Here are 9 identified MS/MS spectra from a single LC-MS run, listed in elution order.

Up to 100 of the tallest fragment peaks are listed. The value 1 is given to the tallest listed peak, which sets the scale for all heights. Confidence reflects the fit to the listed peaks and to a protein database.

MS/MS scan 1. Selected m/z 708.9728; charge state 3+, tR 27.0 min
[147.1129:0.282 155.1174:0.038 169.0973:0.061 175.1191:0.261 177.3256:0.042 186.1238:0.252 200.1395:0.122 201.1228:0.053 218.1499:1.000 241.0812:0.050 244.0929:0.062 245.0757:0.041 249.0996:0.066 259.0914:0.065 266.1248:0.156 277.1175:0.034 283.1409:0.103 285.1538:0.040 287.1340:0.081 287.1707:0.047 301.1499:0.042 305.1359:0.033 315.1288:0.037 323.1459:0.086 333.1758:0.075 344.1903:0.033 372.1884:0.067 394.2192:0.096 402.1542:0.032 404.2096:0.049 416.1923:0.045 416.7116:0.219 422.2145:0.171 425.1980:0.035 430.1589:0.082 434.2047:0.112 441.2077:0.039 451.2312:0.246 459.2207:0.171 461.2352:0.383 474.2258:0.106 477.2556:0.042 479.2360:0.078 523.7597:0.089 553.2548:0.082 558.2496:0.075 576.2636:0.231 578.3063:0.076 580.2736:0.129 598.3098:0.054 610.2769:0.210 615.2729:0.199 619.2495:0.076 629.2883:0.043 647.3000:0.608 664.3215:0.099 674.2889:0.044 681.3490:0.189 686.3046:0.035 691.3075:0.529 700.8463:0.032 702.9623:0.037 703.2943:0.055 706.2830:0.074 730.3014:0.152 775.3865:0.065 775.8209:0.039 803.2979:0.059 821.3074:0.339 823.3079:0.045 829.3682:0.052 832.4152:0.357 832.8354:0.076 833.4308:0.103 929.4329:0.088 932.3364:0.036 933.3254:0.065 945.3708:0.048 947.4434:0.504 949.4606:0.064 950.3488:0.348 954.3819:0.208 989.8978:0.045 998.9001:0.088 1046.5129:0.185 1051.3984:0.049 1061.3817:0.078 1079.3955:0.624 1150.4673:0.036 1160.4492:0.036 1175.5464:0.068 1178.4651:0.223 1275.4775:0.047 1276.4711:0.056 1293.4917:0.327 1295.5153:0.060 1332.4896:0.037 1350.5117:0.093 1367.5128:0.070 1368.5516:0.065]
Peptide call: KGTGDC(+57.02)SDEEVDGKADGADAK
Probability correct: 99%
Could also be: n/a
Matched intensity: 68%; Protein: Myosin-9 (Myh9, Q8VDD5); Residues: 1937-1957; Organism: Mus musculus
Identified fragments: 147.1129 -> y1, 169.0973 -> b2-NH3, 186.1238 -> b2, 200.1395 -> y2-H2O, 201.1228 -> y2-NH3, 218.1499 -> y2, 241.0812 -> internal-EE-H2O, 244.0929 -> internal-ADG, 245.0757 -> internal-DE, 259.0914 -> internal-EE, 287.1707 -> b3, 301.1499 -> internal-DGK, 315.1288 -> internal-ADGA, 333.1758 -> y3, 344.1903 -> b4, 372.1884 -> internal-DGKA, 402.1542 -> b8-H2O(2+), 404.2096 -> y4, 416.7116 -> y9(2+), 441.2077 -> b5-H2O, 459.2207 -> b5, 461.2352 -> y5, 474.2258 -> y10(2+), 523.7597 -> y11(2+), 558.2496 -> y6-H2O, 576.2636 -> y6, 619.2495 -> b6, 629.2883 -> y7-H2O, 647.3000 -> y7, 702.9623 -> parent-H2O(3+), 703.2943 -> parent-NH3(3+), 706.2830 -> b7, 775.3865 -> y8, 803.2979 -> b8-H2O, 821.3074 -> b8, 832.4152 -> y9, 832.8354 -> b16(2+), 929.4329 -> y10-H2O, 932.3364 -> b9-H2O, 933.3254 -> b9-NH3, 945.3708 -> b19-H2O(2+), 947.4434 -> y10, 950.3488 -> b9, 954.3819 -> b19(2+), 989.8978 -> b20(2+), 998.9001 -> y20(2+), 1046.5129 -> y11, 1051.3984 -> a10, 1061.3817 -> b10-H2O, 1079.3955 -> b10, 1150.4673 -> a11, 1160.4492 -> b11-H2O, 1175.5464 -> y12, 1178.4651 -> b11, 1275.4775 -> b12-H2O, 1276.4711 -> b12-NH3, 1293.4917 -> b12, 1332.4896 -> b13-H2O, 1350.5117 -> b13

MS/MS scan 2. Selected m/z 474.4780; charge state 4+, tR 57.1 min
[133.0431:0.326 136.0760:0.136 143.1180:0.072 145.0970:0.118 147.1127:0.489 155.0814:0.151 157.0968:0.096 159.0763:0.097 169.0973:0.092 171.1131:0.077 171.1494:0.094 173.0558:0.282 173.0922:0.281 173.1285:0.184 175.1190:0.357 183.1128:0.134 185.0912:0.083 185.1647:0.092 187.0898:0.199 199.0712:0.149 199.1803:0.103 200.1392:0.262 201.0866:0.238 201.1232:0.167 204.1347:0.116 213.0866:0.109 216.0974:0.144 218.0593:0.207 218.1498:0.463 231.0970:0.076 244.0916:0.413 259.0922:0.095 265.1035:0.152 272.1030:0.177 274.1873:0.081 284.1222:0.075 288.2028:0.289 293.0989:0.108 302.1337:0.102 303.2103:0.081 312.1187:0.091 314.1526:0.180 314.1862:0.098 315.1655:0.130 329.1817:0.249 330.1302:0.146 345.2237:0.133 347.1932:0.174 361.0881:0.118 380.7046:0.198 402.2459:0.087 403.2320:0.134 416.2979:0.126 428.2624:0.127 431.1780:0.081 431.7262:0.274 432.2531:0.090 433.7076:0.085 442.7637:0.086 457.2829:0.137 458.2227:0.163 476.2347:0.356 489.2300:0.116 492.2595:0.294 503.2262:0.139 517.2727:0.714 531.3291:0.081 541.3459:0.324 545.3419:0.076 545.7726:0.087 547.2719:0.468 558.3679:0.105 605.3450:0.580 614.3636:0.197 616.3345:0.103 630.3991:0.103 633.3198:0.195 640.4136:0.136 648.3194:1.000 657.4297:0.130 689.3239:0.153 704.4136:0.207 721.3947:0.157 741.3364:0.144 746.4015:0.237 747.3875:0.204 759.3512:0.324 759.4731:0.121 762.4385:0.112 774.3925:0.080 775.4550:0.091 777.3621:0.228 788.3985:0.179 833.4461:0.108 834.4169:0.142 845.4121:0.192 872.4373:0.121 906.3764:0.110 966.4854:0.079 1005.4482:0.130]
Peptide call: KKMEDGVGC(+57.02)LETAEEAK
Probability correct: 99%
Could also be: n/a
Matched intensity: 33%; Protein: Myosin-9 (Myh9, Q8VDD5); Residues: 1371-1387; Organism: Mus musculus
Identified fragments: 133.0431 -> imm C(cam), 147.1127 -> y1, 200.1392 -> y2-H2O, 201.1232 -> y2-NH3, 218.1498 -> y2, 284.1222 -> internal-ETA-H2O, 302.1337 -> internal-ETA, 312.1187 -> internal-AEE-H2O, 329.1817 -> y3-H2O, 330.1302 -> internal-AEE, 347.1932 -> y3, 431.1780 -> internal-ETAE, 458.2227 -> y4-H2O, 476.2347 -> y4, 503.2262 -> b9(2+), 547.2719 -> y5, 648.3194 -> y6, 689.3239 -> b6, 759.3512 -> y7-H2O, 777.3621 -> y7, 788.3985 -> b7, 845.4121 -> b8, 872.4373 -> y8-H2O, 1005.4482 -> b9

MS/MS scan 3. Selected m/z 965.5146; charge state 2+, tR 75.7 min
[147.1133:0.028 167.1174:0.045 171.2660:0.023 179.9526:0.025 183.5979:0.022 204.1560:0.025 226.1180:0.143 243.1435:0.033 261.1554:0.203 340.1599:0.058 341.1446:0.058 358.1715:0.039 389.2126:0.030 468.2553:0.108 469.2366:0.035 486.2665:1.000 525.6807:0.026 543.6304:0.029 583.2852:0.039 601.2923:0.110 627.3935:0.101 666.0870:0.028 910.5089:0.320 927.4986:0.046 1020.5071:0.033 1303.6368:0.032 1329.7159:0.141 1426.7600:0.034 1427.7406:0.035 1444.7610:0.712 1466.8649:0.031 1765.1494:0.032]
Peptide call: IPFIRPADQYKDPQNK
Probability correct: 90%
Could also be: n/a
Matched intensity: 90%; Protein: Unconventional myosin-VI (Myo6, Q64331); Residues: 1150-1165; Organism: Mus musculus
Identified fragments: 147.1133 -> y1, 226.1180 -> internal-PQ, 243.1435 -> y2-H2O, 261.1554 -> y2, 340.1599 -> internal-PQN, 341.1446 -> internal-DPQ, 389.2126 -> y3, 468.2553 -> y4-H2O, 469.2366 -> y4-NH3, 486.2665 -> y4, 583.2852 -> y5-H2O, 601.2923 -> y5, 627.3935 -> b5, 910.5089 -> b8, 1020.5071 -> y8, 1303.6368 -> y11, 1329.7159 -> b11, 1426.7600 -> b12-H2O, 1427.7406 -> b12-NH3, 1444.7610 -> b12

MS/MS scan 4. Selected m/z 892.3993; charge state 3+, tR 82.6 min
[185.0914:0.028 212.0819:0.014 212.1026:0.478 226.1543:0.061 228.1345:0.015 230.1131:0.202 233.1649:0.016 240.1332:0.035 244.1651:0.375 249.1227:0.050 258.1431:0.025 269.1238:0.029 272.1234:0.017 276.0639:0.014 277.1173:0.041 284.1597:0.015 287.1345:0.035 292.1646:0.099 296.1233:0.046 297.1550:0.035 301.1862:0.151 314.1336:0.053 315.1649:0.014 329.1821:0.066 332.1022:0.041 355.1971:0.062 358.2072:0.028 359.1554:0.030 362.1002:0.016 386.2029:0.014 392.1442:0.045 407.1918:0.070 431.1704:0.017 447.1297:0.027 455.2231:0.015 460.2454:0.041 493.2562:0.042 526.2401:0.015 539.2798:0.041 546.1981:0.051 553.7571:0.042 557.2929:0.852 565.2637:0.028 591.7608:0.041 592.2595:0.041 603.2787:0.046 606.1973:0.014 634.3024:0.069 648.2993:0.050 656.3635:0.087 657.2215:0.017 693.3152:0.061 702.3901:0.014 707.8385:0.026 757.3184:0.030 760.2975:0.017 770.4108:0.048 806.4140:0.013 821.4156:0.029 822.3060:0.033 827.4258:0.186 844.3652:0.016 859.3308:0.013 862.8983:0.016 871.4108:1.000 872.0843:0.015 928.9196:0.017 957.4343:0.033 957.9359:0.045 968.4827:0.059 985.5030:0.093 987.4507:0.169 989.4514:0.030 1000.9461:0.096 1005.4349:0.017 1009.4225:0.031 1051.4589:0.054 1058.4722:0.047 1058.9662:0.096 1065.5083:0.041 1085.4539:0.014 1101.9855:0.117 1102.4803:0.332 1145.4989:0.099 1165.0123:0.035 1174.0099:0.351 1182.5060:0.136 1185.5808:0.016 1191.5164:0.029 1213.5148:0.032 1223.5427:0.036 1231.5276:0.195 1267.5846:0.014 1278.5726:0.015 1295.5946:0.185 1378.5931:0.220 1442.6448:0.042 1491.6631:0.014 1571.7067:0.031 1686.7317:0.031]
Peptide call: ASAVGSSDSGDPGC(+57.02)LEAEPGELERER
Probability correct: 90%
Could also be: n/a
Matched intensity: 41%
Identified fragments: 212.1026 -> b3-H2O, 228.1345 -> internal-AVG, 230.1131 -> b3, 240.1332 -> internal-SAV-H2O, 258.1431 -> internal-SAV, 287.1345 -> y2-NH3, 301.1862 -> a4, 315.1649 -> internal-SAVG, 329.1821 -> b4, 358.2072 -> a5, 386.2029 -> b5, 455.2231 -> b6-H2O, 493.2562 -> y8(2+), 702.3901 -> y5, 862.8983 -> y15-NH3(2+), 871.4108 -> y15(2+), 928.9196 -> y16(2+), 957.4343 -> y17(2+), 957.9359 -> y17(2+)+i, 968.4827 -> y8-NH3, 985.5030 -> y8, 1000.9461 -> y18(2+), 1058.4722 -> y19(2+), 1058.9662 -> y19(2+)+i, 1101.9855 -> y20(2+), 1145.4989 -> y21(2+), 1165.0123 -> y22-H2O(2+), 1174.0099 -> y22(2+), 1185.5808 -> y10, 1223.5427 -> y23(2+)

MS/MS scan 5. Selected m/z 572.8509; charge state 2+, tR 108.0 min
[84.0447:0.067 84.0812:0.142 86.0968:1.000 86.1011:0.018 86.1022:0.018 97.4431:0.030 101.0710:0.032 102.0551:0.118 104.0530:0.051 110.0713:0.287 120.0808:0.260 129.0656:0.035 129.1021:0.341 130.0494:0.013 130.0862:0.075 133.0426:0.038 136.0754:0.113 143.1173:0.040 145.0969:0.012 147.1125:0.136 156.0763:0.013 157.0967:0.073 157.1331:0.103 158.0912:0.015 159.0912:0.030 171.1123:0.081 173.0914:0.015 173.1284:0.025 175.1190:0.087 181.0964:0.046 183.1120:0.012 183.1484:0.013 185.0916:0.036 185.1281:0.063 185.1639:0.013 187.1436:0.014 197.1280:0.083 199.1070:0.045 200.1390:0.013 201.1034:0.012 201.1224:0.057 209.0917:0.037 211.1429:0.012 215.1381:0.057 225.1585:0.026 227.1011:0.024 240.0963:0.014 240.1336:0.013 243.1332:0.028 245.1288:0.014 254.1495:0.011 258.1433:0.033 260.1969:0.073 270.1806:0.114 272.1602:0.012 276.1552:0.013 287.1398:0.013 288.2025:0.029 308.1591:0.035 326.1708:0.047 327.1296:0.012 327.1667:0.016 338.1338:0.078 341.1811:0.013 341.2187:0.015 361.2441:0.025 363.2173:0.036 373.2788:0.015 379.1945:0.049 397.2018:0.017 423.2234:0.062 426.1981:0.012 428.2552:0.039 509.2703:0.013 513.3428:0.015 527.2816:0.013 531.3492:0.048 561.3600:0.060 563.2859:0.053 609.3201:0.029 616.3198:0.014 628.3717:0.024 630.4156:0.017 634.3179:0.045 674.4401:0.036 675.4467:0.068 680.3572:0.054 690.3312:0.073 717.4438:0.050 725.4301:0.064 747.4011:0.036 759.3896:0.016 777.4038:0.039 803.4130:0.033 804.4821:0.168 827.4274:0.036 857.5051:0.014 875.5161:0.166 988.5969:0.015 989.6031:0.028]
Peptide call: GVIASSVGTILK
Probability correct: 99%
Could also be: n/a
Matched intensity: 49%; Protein: CTP synthase 1 (Ctps1, P70698); Residues: 17-28; Organism: Mus musculus
Identified fragments: 84.0812 -> imm K-NH3, 86.0968 -> imm L/I, 129.1021 -> a2, 130.0862 -> y1-NH3, 147.1125 -> y1, 157.0967 -> b2, 157.1331 -> internal-IA-CO, 185.1281 -> internal-IA, 187.1436 -> internal-TI-CO, 197.1280 -> internal-TI-H2O, 215.1381 -> internal-TI, 240.1336 -> internal-VGT-H2O, 254.1495 -> internal-IAS-H2O, 258.1433 -> internal-VGT, 260.1969 -> y2, 270.1806 -> b3, 272.1602 -> internal-IAS, 341.2187 -> b4, 373.2788 -> y3, 428.2552 -> b5, 513.3428 -> y5-H2O, 531.3492 -> y5, 630.4156 -> y6, 717.4438 -> y7, 804.4821 -> y8, 857.5051 -> y9-H2O, 875.5161 -> y9, 988.5969 -> y10

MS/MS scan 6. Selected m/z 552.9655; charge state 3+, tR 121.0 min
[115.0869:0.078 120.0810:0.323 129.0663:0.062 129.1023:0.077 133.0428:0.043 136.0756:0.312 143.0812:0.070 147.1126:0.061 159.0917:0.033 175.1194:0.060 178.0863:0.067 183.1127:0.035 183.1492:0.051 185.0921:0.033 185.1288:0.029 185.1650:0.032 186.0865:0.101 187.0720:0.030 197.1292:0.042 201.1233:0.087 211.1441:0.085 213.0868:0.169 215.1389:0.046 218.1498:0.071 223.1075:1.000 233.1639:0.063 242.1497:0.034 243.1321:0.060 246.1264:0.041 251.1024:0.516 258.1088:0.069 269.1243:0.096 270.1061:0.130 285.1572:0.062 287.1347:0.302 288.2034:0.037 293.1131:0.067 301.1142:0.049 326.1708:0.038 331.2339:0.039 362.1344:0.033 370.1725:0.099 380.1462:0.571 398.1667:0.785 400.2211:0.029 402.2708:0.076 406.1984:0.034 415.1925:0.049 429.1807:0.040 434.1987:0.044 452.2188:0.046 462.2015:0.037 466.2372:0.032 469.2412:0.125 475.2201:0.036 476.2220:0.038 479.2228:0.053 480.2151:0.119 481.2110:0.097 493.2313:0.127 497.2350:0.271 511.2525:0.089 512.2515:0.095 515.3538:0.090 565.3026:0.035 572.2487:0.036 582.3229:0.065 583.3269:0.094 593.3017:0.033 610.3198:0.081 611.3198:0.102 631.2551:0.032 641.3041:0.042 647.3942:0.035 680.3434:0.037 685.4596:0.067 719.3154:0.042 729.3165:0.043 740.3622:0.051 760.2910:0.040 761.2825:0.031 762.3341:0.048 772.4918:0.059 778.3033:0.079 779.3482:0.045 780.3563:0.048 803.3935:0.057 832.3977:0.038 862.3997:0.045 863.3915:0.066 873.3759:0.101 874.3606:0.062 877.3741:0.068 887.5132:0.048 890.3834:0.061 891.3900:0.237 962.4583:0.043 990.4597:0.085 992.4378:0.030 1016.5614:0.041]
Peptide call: AAAGELQEDSGLLALAK
Probability correct: 90%
Could also be: n/a
Matched intensity: 9%; Protein: EF-hand domain-containing protein D1 (Efhd1, Q9D4J1); Residues: 159-175; Organism: Mus musculus
Identified fragments: 115.0869 -> a2, 129.1023 -> y1-H2O, 143.0812 -> b2, 147.1126 -> y1, 201.1233 -> y2-NH3, 218.1498 -> y2, 331.2339 -> y3, 402.2708 -> y4, 515.3538 -> y5, 685.4596 -> y7, 772.4918 -> y8, 887.5132 -> y9, 1016.5614 -> y10

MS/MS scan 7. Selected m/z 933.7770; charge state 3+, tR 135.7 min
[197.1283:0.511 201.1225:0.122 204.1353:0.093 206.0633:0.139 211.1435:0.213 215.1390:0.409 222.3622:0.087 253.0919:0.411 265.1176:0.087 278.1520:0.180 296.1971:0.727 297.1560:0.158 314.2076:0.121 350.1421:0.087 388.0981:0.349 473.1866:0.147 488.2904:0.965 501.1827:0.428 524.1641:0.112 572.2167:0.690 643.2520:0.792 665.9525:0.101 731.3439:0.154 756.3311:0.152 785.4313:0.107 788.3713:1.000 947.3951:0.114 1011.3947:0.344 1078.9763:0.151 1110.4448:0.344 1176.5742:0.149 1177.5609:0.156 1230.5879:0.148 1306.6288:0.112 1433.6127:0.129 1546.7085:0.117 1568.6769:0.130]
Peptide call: LTVIDTPGFGDHINNENC(+57.02)WQPIMK
Probability correct: 90%
Could also be: n/a
Matched intensity: 32%; Protein: Septin-9 (Septin9, Q80UG5); Residues: 356-379; Organism: Mus musculus
Identified fragments: 197.1283 -> b2-H2O, 215.1390 -> b2, 278.1520 -> y2, 296.1971 -> b3-H2O, 314.2076 -> b3, 488.2904 -> y4, 1078.9763 -> y18(2+), 1433.6127 -> y11, 1546.7085 -> y12

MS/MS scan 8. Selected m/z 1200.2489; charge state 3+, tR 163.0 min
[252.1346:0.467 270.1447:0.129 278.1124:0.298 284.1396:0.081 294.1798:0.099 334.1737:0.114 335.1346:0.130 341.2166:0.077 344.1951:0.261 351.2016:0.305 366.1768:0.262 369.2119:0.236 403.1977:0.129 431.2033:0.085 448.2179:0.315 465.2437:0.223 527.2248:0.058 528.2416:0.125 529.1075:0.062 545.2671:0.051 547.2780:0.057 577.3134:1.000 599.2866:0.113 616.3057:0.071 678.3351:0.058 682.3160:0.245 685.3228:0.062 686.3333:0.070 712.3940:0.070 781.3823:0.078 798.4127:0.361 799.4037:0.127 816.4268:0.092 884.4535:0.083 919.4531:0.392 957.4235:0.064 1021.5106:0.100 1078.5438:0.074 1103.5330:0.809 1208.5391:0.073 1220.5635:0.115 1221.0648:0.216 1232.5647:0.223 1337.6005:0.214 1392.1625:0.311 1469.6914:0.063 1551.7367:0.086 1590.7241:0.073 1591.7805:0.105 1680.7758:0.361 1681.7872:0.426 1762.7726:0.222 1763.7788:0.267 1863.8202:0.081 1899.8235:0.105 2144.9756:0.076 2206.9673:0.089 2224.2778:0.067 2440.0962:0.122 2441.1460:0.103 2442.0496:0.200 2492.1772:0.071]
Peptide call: IGYNPATVPFVPISGWHGDNMLEPSPNMPWFK
Probability correct: 90%
Could also be: n/a
Matched intensity: 65%; Protein: Elongation factor 1-alpha 2 (Eef1a2, P62631); Residues: 181-212; Organism: Mus musculus
Identified fragments: 252.1346 -> internal-PAT-H2O, 270.1447 -> internal-PAT, 278.1124 -> internal-YN, 284.1396 -> internal-PW, 294.1798 -> y2, 334.1737 -> b3, 335.1346 -> internal-GYN, 344.1951 -> internal-VPF, 369.2119 -> internal-PATV, 431.2033 -> internal-PWF, 448.2179 -> b4, 527.2248 -> internal-PSPNM, 528.2416 -> b5-NH3, 545.2671 -> b5, 577.3134 -> y4, 599.2866 -> b6-NH3, 616.3057 -> b6, 678.3351 -> internal-PISGWH, 798.4127 -> b8-H2O, 799.4037 -> b8-NH3, 816.4268 -> b8, 919.4531 -> y7, 1103.5330 -> y9, 1220.5635 -> y21(2+), 1221.0648 -> y21(2+)+i, 1232.5647 -> y10, 1392.1625 -> y24(2+), 1551.7367 -> b29-NH3(2+), 1590.7241 -> y13, 1762.7726 -> y15, 1763.7788 -> y15+i, 1899.8235 -> y16, 2440.0962 -> y21

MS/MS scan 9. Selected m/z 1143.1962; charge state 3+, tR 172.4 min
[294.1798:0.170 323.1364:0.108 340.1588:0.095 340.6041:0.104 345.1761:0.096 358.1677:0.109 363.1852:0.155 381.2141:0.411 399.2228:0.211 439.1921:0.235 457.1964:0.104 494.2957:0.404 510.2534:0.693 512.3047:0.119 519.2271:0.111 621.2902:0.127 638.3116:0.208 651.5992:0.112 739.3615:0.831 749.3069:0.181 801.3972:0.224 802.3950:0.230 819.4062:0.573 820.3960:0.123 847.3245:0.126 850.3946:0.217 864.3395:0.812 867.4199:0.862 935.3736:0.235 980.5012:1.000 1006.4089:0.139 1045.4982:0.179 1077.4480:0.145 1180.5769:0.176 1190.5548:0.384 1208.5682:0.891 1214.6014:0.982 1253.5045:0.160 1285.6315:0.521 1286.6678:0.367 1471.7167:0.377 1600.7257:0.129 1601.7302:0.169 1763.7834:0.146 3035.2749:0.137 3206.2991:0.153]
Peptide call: SPLTIC(+57.02)FPEYPGSNTYEDAAAYIQTQFESK
Probability correct: 99%
Could also be: n/a
Matched intensity: 74%; Protein: Guanine nucleotide-binding protein G(o) subunit alpha (Gnao1, P18872); Residues: 282-311; Organism: Mus musculus
Identified fragments: 340.1588 -> internal-QTQ-H2O, 345.1761 -> y3-H2O, 358.1677 -> internal-QTQ, 363.1852 -> y3, 381.2141 -> b4-H2O, 399.2228 -> b4, 494.2957 -> b5-H2O, 510.2534 -> y4, 512.3047 -> b5, 621.2902 -> y5-NH3, 638.3116 -> y5, 739.3615 -> y6, 801.3972 -> b7-H2O, 802.3950 -> b7-H2O+i, 819.4062 -> b7, 850.3946 -> y7-NH3, 867.4199 -> y7, 980.5012 -> y8, 1045.4982 -> b9, 1190.5548 -> b10-H2O, 1208.5682 -> b10, 1214.6014 -> y10, 1285.6315 -> y11, 1471.7167 -> y13, 1600.7257 -> y14, 1601.7302 -> y14+i, 1763.7834 -> y15

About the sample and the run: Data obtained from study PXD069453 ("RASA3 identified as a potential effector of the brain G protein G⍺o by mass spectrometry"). The analysed material came from Mus musculus. The sample: material: whole brain lysate immunoprecipitate; treatment: anti-Gαo IP, GDP; dose: 100 µM nucleotide; extract: gel plug in-gel tryptic digest. Cleavage enzyme: trypsin. Instrument: Q Exactive Plus, HCD.